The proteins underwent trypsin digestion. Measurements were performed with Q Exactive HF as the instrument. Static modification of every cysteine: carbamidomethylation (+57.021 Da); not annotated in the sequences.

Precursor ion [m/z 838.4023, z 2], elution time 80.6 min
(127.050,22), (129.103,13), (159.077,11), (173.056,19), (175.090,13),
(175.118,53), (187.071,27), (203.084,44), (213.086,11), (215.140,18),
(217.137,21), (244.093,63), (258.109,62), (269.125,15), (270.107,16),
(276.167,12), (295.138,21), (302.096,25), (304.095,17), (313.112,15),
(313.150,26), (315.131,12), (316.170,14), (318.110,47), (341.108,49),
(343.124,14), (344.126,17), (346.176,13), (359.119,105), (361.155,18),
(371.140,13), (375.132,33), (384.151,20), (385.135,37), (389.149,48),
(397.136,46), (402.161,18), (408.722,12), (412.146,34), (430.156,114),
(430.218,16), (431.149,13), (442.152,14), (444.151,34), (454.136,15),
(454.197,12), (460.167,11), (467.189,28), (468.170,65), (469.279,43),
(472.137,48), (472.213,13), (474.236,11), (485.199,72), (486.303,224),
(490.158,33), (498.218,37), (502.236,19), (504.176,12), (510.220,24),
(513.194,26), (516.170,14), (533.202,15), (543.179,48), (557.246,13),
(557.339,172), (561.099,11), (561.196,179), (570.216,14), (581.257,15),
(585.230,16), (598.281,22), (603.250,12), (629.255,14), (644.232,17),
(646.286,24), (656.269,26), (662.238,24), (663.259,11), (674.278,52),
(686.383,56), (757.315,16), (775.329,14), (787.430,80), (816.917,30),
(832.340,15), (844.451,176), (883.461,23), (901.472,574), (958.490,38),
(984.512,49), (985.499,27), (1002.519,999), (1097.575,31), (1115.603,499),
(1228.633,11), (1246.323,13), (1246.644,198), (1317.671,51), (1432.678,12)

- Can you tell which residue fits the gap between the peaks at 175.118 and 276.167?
  The residue mass of threonine (T) is 101.048, which matches the gap of 101.049.

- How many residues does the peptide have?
  17 residues.

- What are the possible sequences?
  * GDADAMITGGTEAPLTR	confident, 99%

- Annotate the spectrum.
  159.08 (internal-TG) | 173.06 (b2+) | 175.09 (internal-AM-CO) | 175.12 (y1+) | 187.07 (internal-DA) | 203.08 (internal-AM) | 215.14 (internal-IT) | 244.09 (b3+) | 258.11 (internal-ADA) | 276.17 (y2+) | 302.10 (internal-DAD) | 316.17 (internal-AMI) | 318.11 (internal-DAM) | 341.11 (b4-H2O+) | 346.18 (internal-MIT) | 359.12 (b4+) | 389.15 (internal-ADAM) | 402.16 (a5+) | 412.15 (b5-H2O+) | 430.16 (b5+) | 469.28 (y4-NH3+) | 486.30 (y4+) | 533.20 (a6+) | 557.34 (y5+) | 561.20 (b6+) | 646.29 (a7+) | 656.27 (b7-H2O+) | 674.28 (b7+) | 686.38 (y6+) | 757.32 (b8-H2O+) | 775.33 (b8+) | 787.43 (y7+) | 844.45 (y8+) | 883.46 (y9-H2O+) | 901.47 (y9+) | 984.51 (y10-H2O+) | 985.50 (y10-NH3+) | 1002.52 (y10+) | 1115.60 (y11+) | 1228.63 (y12-H2O+) | 1246.64 (y12+) | 1317.67 (y13+)